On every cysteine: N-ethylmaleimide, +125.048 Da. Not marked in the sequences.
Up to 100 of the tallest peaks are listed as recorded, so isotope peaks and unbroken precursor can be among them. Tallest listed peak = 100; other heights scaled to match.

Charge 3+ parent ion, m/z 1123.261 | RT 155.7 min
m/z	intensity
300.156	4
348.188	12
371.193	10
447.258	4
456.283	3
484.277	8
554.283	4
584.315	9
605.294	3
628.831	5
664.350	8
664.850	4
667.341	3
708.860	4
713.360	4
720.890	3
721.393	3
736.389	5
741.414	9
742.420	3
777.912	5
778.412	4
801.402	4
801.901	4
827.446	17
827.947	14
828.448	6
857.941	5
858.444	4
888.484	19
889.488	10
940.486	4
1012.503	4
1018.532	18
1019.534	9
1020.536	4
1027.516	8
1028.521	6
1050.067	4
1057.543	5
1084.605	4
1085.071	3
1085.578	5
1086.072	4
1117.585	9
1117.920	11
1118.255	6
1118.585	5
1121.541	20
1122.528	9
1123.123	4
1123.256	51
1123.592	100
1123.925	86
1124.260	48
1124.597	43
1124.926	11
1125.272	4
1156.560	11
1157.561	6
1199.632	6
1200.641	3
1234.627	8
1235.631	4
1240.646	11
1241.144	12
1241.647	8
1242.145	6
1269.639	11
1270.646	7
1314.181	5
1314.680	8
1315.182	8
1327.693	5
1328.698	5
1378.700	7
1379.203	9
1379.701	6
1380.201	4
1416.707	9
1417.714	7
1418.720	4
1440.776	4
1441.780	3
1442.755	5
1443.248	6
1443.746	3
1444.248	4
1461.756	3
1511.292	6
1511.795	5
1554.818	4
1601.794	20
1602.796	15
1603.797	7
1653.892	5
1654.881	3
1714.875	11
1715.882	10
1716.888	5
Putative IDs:
  ALDALKEFPVDGALNVLGQFLESNLEHVSNK - firm, 99%
Mods: none; Formula: C151H239N39O48; Theoretical neutral mass: 3366.7460 Da; Share of listed intensity explained: 82%; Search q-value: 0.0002; Residues the ladder does not order: A1-D3, P9-V10, G18-Q19, N24-L25, S29-K31
Ion assignments: y3 at 348.19, y4 at 447.26, y5 at 584.32, y6 at 713.36, y8 at 940.49, y9 at 1027.52, y10 at 1156.56, y11 at 1269.64, y12 at 1416.71, y12^2 at 708.86, y14 at 1601.79, y14^2 at 801.40, y15 at 1714.88, y15^2 at 857.94, y20^2 at 1085.07, y23^2 at 1240.65, y24^2 at 1314.18, y25^2 at 1378.70, y26^2 at 1442.76, b3 at 300.16, b4 at 371.19, b5 at 484.28, b7 at 741.41, b8 at 888.48, b10 at 1084.61, b11 at 1199.63, b12^2 at 628.83, b13 at 1327.69, b13^2 at 664.35, b14 at 1440.78, b14^2 at 720.89, b15 at 1554.82, b15^2 at 777.91, b16 at 1653.89, b16^2 at 827.45, b20^2 at 1050.07, a5 at 456.28, precursor-NH3^3 at 1117.59, precursor^3 at 1123.26, b13^2 iso1 at 664.85, b14^2 iso1 at 721.39, b7 iso1 at 742.42, b15^2 iso1 at 778.41, y14^2 iso1 at 801.90, b16^2 iso1 at 827.95, b16^2 iso2 at 828.45, y15^2 iso1 at 858.44, b8 iso1 at 889.49, y9 iso1 at 1028.52, y20^2 iso1 at 1085.58, y20^2 iso2 at 1086.07, precursor-NH3^3 iso1 at 1117.92, precursor-NH3^3 iso2 at 1118.26, precursor-NH3^3 iso3 at 1118.59, precursor^3 iso1 at 1123.59, precursor^3 iso2 at 1123.93, precursor^3 iso3 at 1124.26, y10 iso1 at 1157.56, b11 iso1 at 1200.64, y23^2 iso1 at 1241.14, y23^2 iso2 at 1241.65, y23^2 iso3 at 1242.15, y11 iso1 at 1270.65, y24^2 iso1 at 1314.68, y24^2 iso2 at 1315.18, b13 iso1 at 1328.70, y25^2 iso1 at 1379.20, y25^2 iso2 at 1379.70, y25^2 iso3 at 1380.20, y12 iso1 at 1417.71, y12 iso2 at 1418.72, b14 iso1 at 1441.78, y26^2 iso1 at 1443.25, y26^2 iso2 at 1443.75, y26^2 iso3 at 1444.25, y14 iso1 at 1602.80, y14 iso2 at 1603.80, y15 iso1 at 1715.88, y15 iso2 at 1716.89

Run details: The sample was prepared from Drosophila melanogaster. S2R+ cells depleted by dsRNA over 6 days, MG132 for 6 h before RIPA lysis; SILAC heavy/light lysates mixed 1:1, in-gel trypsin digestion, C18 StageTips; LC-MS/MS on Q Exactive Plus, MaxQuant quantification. Cleaved with trypsin. MS2 spectra: HCD, acquired on Q Exactive Plus.